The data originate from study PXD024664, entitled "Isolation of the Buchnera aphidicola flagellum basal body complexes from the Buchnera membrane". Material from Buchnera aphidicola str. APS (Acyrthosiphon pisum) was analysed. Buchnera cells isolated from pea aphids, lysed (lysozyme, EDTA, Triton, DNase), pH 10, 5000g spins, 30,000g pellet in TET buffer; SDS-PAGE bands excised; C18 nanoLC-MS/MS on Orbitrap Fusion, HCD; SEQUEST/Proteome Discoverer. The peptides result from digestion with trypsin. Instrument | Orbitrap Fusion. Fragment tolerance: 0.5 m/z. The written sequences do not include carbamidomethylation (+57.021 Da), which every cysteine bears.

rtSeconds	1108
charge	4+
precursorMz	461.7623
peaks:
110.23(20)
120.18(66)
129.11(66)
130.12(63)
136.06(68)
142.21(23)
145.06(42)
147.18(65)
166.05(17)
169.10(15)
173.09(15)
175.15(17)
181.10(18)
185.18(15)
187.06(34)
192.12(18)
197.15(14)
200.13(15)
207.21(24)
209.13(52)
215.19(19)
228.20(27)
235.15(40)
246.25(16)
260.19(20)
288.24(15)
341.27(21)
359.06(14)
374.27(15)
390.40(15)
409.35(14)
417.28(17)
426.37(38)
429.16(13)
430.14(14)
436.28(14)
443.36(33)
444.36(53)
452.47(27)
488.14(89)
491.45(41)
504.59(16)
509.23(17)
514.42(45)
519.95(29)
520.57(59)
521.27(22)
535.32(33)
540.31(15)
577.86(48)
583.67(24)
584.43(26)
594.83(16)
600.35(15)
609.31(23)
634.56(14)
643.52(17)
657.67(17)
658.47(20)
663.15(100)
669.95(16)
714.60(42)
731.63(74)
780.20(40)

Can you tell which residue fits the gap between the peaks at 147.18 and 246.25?
The observed gap, 99.07, agrees with the residue mass of valine (V), 99.07.

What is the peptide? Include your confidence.
ITAPHGLHTRPAAQFVK
Est. probability: 99%
Runners-up: none in contention

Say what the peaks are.
663.15: y6 or y12 2+, 488.14: y13 3+, 731.63: y13 2+, 120.18: F immonium, 129.11: y1-H2O, 147.18: y1, 520.57: y14 3+, 577.86: y10 2+ or y16 3+, 780.20: y14 2+, 187.06: a2, 521.27: y4, 215.19: b2, 509.23: y9 2+, 246.25: y2, 197.15: b2-H2O or y3 2+, 634.56: y11 2+

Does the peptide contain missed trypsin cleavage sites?
Zero.

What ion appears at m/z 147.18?
Identity of m/z 147.18: y1 - the last residue (K), charge 1+.